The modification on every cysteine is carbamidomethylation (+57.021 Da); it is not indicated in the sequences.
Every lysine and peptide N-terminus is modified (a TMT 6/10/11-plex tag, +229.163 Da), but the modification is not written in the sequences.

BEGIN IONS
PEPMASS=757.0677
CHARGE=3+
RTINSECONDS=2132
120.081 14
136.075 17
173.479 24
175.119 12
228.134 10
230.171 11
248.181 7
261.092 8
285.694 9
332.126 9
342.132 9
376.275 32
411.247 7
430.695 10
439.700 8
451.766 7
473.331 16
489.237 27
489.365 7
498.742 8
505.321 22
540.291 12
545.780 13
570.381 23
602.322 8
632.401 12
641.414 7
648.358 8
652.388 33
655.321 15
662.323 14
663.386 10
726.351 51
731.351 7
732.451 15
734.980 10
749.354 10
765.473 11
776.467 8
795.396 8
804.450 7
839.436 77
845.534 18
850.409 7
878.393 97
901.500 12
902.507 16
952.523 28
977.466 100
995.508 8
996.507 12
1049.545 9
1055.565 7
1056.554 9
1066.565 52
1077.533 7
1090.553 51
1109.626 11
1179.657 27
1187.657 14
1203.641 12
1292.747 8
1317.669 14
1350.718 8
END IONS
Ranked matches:
#1 TESDSEVLLNILADEVHR (prob. 99%)
Monoisotopic mass: 2268.1800 Da
Mass error: +0.5 ppm
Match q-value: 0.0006
Explained peaks:
m/z 977.47: b7
m/z 878.39: b6
m/z 839.44: y7
m/z 1066.57: y9
m/z 726.35: y6
m/z 1090.55: b8
m/z 952.52: y8
m/z 1179.66: y10
m/z 655.32: y5
m/z 1317.67: b10
m/z 662.32: b4
m/z 540.29: y4
m/z 175.12: y1
m/z 1203.64: b9
m/z 230.17: intact tag
m/z 749.35: b5
m/z 228.13: internal LN
m/z 1049.55: y9-NH3
m/z 1292.75: y11
m/z 731.35: b5-H2O
m/z 411.25: y3
m/z 804.45: y14++

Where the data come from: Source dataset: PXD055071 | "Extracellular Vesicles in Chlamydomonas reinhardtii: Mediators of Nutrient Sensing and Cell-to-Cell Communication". The analysed material came from Chlamydomonas reinhardtii. Recorded for this sample: material: extracellular vesicles from culture medium. Protease: trypsin. Precursors were fragmented using HCD; instrument: Orbitrap Fusion.